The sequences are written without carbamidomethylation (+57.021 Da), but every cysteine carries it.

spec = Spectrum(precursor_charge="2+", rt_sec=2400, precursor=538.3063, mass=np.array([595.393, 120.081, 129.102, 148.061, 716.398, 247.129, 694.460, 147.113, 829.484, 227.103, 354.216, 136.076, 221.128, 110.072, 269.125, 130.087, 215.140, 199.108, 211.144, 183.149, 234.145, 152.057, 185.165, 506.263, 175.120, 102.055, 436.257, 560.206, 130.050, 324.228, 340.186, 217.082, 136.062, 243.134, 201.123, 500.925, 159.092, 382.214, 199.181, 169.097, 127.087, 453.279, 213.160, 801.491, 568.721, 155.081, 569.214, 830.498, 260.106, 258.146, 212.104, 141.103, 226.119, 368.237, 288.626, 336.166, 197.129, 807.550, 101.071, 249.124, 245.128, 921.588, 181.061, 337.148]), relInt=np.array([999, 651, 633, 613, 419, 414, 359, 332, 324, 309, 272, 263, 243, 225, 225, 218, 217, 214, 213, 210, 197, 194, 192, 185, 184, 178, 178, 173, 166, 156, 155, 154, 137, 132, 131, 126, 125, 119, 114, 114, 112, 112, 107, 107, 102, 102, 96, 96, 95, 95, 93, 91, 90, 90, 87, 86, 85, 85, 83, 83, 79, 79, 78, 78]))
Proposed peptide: TLAYGIPIVE
Confidence: 0.98
Alternative assignments: none
PTMs: none
Monoisotopic mass: 1074.5961 Da
Matched intensity: 25%
Bond coverage: 5 of 9
Organism: Saccharomyces cerevisiae
Specificity: one end was not made by the enzyme
Order taken from the database: T1-L2, A3-G5, I6-P7
Annotation: 102.055: imm. E | 130.050: y1-H2O | 136.076: imm. Y | 148.061: y1 | 197.129: b2-H2O | 215.140: b2 | 247.129: y2 | 324.228: int IPI | 506.263: b5 | 716.398: b7 | 801.491: a8 | 829.484: b8

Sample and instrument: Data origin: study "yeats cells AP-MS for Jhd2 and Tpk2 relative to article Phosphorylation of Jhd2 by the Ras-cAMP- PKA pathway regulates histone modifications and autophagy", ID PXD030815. The analysed material came from Saccharomyces cerevisiae. The study asks how glucose availability, via the Ras-cAMP-PKA pathway, regulates histone H3K4 trimethylation through phosphorylation of the demethylase Jhd2 by the PKA subunit Tpk2. Affinity purification-mass spectrometry of tagged Jhd2 and Tpk2 from yeast was used to find interacting proteins and to map Jhd2 phosphorylation sites (S321, S340). Sample conditions: material: affinity-purified protein complexes from cell lysate; medium: YPD rich medium; time: grown to OD600 1.0; extract: anti-FLAG or IgG bead affinity purification, on-bead trypsin digest. The proteins were cleaved with trypsin. Instrument: Q Exactive HF (fragmentation by HCD).